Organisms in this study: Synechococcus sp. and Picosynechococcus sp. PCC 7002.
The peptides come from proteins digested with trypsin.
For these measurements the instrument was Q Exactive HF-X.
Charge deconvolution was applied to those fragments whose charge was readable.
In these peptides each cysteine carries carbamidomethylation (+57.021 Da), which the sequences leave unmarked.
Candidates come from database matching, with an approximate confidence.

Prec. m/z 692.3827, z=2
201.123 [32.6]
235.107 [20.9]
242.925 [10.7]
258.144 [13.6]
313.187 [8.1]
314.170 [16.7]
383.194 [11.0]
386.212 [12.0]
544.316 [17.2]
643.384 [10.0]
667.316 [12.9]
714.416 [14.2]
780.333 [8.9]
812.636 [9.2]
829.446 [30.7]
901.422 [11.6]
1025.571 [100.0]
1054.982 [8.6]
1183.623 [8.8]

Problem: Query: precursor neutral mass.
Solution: By the relation M = (m/z − 1.00728) × 2, M is 1382.751 Da.

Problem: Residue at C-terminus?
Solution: R = arginine.

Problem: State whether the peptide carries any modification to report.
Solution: None.

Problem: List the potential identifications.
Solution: SLGTPVDAVAQAVR
How sure: firm, 99%
Also possible: none close

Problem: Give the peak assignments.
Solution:
b2	201.123
b3	258.144
y5	544.316
y6	643.384
y7	714.416
y8	829.446
y10	1025.571
y12	1183.623

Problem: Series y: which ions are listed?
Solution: y5, y6, y7, y8, y10 and y12.

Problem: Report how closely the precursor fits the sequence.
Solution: The calculated value is m/z 692.3832, and the resulting error is -0.7 ppm.

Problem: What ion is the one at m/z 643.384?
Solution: m/z 643.384 is identified as y6, representing the last 6 residues (VAQAVR), charge 1+.